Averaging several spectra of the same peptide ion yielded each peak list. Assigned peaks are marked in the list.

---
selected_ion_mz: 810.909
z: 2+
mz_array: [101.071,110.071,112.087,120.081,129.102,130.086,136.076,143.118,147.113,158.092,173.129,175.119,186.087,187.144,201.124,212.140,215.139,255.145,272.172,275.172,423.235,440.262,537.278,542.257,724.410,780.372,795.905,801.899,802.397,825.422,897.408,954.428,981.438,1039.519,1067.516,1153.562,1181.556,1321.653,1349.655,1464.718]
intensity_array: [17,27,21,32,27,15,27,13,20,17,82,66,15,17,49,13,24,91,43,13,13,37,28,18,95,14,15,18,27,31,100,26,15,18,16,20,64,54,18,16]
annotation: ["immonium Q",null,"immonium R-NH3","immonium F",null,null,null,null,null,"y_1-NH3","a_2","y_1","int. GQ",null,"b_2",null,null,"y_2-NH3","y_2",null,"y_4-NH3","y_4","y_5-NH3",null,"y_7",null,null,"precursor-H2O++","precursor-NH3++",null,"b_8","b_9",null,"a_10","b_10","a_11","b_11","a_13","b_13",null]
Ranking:
1. SLGQFNLDGINPAPR and a sodium ion in place of a proton (+21.982 Da), position not fixed by the fragments: 0.99
Protein match: Chaperone protein DnaK (dnaK, P0A6Y8); Protein's organism: Escherichia coli

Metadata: Taxon: Escherichia coli. The fragments were produced by HCD.